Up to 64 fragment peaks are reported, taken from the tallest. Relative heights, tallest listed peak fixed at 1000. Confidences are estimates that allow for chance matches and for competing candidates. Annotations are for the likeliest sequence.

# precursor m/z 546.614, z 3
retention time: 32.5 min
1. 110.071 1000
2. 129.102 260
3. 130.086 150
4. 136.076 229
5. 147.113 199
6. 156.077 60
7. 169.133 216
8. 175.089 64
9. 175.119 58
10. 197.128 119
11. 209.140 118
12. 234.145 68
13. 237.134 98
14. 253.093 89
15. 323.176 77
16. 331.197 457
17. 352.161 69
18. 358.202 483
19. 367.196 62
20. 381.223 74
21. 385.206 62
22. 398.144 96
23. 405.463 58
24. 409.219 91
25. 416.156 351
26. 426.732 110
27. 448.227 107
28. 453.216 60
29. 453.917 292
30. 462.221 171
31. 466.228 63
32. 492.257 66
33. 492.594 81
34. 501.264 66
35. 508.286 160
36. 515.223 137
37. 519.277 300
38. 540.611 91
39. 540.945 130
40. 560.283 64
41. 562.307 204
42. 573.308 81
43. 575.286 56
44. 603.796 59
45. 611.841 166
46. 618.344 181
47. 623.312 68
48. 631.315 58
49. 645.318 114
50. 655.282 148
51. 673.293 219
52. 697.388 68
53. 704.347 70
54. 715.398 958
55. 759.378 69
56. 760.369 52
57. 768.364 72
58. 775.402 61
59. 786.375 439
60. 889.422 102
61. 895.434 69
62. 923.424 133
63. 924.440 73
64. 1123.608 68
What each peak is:
147.113 y1
234.145 y2
331.197 y3
519.277 y5
618.344 y6
715.398 y7
358.202 y7^2
426.732 y8^2
1123.608 y11
562.307 y11^2
611.841 y12^2
453.917 y13^3
492.257 y14^3
416.156 b3
515.223 b4
673.293 b6
786.375 b7
462.221 b8^2
560.283 b10^2
603.796 b11^2
129.102 y1-H2O
130.086 y1-NH3
501.264 y5-H2O
697.388 y7-H2O
398.144 b3-H2O
655.282 b6-H2O
768.364 b7-H2O
453.216 b8-H2O^2
645.318 b12-H2O^2
540.611 p-H2O^3
169.133 internal-PV-CO
197.128 internal-PV
209.140 internal-HV-CO
237.134 internal-HV
253.093 internal-DH
352.161 internal-DHV
385.206 internal-PVST
409.219 internal-SALH
110.071 imm(H)
136.076 imm(Y)
492.594 y14^3 13C
540.945 p-H2O^3 13C
Ranking:
1. YDHVSALHPVSTPSK (prob. 99%)
PTMs: none
Calculated monoisotopic mass: 1636.8209 Da
Bonds covered: 13 of 14
Residues whose order the peaks leave open: S5-A6

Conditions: The sample material stems from Homo sapiens. Ion dissociation was performed by HCD.